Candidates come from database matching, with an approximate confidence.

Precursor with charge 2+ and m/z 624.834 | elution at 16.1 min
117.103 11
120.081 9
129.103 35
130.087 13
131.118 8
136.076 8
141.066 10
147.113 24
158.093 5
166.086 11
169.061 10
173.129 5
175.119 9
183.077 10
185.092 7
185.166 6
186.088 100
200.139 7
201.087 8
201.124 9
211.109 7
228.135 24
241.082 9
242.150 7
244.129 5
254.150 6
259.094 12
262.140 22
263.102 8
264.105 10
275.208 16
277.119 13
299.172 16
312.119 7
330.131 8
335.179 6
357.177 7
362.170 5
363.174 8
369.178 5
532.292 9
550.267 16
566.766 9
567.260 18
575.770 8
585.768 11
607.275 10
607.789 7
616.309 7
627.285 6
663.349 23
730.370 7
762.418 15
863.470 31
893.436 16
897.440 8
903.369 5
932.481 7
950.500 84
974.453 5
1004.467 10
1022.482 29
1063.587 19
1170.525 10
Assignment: ANISTVIC(cam)DKK, confident, 99%
Modifications: carbamidomethylation on C8
Formula: C52H93N15O18S
Theoretical neutral mass: 1247.6544 Da
Share of listed intensity explained: 55%
Taxon: Danio rerio
Precursor neutral mass: 1247.653 Da
Order not shown by the fragments: A1-N2, C8-D9
What each peak is:
- 129.103: y1-18
- 130.087: y1-17
- 147.113: y1
- 158.093: a2
- 169.061: b2-17
- 173.129: internal-IS-28
- 186.088: b2
- 200.139: internal-NI-28
- 201.124: internal-IS
- 228.135: internal-NI
- 244.129: internal-DK
- 275.208: y2
- 299.172: b3
- 369.178: b4-17
- 532.292: y9^2+
- 550.267: y4
- 663.349: y5
- 762.418: y6
- 863.470: y7
- 932.481: y8-18
- 950.500: y8
- 974.453: b9
- 1063.587: y9

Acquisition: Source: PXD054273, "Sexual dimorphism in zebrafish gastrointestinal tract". Sample: Danio rerio. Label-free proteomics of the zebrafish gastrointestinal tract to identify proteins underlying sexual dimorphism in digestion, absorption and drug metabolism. The sample: material: gastrointestinal tract. Digestion: trypsin. Tandem mass spectra were obtained on Q Exactive HF by means of HCD fragmentation.